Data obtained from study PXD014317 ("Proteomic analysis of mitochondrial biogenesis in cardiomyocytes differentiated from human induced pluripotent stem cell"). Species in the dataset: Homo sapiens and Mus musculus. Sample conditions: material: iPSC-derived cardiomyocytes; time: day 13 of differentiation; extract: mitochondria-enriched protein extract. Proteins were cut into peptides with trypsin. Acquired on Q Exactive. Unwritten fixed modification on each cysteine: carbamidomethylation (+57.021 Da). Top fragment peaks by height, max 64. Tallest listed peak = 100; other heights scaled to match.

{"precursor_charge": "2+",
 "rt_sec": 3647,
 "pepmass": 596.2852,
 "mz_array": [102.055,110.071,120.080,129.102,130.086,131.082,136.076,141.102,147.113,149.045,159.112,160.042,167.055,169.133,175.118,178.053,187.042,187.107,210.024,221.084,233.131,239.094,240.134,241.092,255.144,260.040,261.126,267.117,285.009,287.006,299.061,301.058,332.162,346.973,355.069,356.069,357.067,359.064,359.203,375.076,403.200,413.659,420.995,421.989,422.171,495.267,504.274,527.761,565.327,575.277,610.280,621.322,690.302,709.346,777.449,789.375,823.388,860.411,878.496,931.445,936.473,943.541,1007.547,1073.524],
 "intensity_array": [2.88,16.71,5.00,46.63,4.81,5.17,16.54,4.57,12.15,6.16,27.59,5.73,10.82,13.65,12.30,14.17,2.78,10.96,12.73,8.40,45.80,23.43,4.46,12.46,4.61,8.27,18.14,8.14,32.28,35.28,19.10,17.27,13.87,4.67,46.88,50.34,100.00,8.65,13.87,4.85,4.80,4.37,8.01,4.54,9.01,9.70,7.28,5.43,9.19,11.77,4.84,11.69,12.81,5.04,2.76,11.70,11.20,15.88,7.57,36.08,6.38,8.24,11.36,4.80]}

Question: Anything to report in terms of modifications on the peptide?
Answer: Yes, namely oxidation on M1.

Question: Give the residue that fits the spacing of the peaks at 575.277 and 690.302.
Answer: gap=115.025; residue=aspartate (D); residue mass=115.027

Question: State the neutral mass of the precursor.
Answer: 1190.556 Da, which is the difference m/z − 1.00728 multiplied by 2.

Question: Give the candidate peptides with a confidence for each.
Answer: M[Oxidation]IAAVDTDSPR
P(correct): 99%
Alternative assignments: none found

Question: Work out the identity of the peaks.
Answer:
233.13: a2+
931.45: y9+
261.13: b2+
860.41: y8+
332.16: b3+
359.20: y3+
690.30: y6+
175.12: y1+
575.28: y5+
789.38: y7+
403.20: b4+
255.14: y2-NH3+

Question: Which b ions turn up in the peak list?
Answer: b2, b3 and b4.